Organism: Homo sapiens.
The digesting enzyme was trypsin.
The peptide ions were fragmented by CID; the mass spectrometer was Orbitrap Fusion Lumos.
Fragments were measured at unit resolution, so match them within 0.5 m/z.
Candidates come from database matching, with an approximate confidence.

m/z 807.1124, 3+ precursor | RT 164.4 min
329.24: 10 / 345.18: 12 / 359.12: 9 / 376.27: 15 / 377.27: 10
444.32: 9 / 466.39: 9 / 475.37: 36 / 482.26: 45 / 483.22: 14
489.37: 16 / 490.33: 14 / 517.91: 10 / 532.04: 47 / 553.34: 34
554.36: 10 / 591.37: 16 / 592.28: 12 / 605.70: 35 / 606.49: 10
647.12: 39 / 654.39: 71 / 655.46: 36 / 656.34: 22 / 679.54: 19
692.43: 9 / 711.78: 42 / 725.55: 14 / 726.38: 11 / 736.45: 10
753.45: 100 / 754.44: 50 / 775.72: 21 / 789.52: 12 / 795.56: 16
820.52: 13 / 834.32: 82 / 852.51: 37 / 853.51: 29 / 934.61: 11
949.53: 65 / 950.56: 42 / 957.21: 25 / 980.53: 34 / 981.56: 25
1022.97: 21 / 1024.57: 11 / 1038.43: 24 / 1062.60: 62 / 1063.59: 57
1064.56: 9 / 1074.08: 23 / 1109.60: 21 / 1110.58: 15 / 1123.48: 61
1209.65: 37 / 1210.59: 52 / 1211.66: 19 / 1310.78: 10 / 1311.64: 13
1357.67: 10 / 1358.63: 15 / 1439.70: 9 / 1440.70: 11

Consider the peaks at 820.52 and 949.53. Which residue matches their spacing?
Gap 129.01: glutamate (E), residue mass 129.04.

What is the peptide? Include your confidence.
[TMT6plex]-TIFTQEIFTEQVVTAHAVR
Confidence: 99%

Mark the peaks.
y7+ 753.45
b12++ 834.32
y6+ 654.39
b6+ 949.53
b7+ 1062.60
b18++ 1123.48
y11+ 1210.59
y7+ iso1 754.44
y4+ 482.26
b6+ iso1 950.56
b9-H2O++ 647.12
y8+ 852.51
b8+ 1209.65
y6+ iso1 655.46
b6++ 475.37
y11++ 605.70
y9+ 980.53
y5+ 553.34
y9+ iso1 981.56
b16++ 1038.43
y10+ 1109.60
y12++ 679.54
y11+ iso1 1211.66
b3+ 591.37
y10+ iso1 1110.58
y4+ iso1 483.22
b5+ 820.52
y3+ 345.18
y5+ iso1 554.36
b9+ 1310.78
y12+ 1357.67
b2+ 444.32
b10+ 1439.70
b4+ 692.43

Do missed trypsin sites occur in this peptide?
Missed sites: 0.

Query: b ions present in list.
b2, b3, b4, b5, b6, b7, b8, b9, b10, b12, b16 and b18.